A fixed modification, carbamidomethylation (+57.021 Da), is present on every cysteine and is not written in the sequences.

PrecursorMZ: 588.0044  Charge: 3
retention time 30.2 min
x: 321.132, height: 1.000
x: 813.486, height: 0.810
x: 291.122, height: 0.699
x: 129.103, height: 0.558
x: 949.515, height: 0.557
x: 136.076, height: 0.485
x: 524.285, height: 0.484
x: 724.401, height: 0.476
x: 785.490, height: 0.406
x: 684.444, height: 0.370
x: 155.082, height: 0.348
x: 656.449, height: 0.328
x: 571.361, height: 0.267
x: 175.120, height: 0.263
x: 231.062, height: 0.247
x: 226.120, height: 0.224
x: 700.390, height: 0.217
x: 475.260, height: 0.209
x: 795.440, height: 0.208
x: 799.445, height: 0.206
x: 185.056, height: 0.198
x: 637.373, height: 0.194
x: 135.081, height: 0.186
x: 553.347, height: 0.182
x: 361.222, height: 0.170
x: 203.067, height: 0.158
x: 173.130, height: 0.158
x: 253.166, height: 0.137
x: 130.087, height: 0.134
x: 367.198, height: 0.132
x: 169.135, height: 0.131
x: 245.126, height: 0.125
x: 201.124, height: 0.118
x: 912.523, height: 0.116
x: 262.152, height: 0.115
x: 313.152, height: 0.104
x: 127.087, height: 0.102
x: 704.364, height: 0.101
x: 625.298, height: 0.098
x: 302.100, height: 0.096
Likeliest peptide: IRTLSLEPGASLYVSR, 99%
Error: +7.3 ppm | Bonds covered: 10 of 15 | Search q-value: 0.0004 | Source protein: Sorting nexin-16 (Snx16, Q8C080) | Protein's organism: Mus musculus | Neutral mass: 1760.991 Da
Annotated peaks:
ion	m/z
b7	813.486
y9	949.515
immonium Y	136.076
y4	524.285
y6	724.401
a7	785.490
b6	684.444
int(PG)	155.082
a6	656.449
b5	571.361
y1	175.120
int(PGA)	226.120
y9++	475.260
y7	795.440
y5	637.373
b5-H2O	553.347
y3	361.222
int(LS-CO)	173.130
b2-NH3	253.166
y2-NH3	245.126
int(LS)	201.124
y2	262.152
int(PGAS)	313.152
b2-NH3++	127.087
Apparently also in the isolation window: DDASKPVHLTAFLGYK [z=3] - b2 231.062, b3 302.100, y3 367.198, y7 799.445, y8 912.523

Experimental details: The sample was prepared from Mus musculus. Sample conditions: strain: C57BL/6; material: testis extract; genotype: Mael knockout; time: 3 months of age; treatment: anti-ORF1p immunoprecipitation; rnase treatment: none. enzyme=trypsin. Acquisition details: instrument Q Exactive, fragmentation HCD.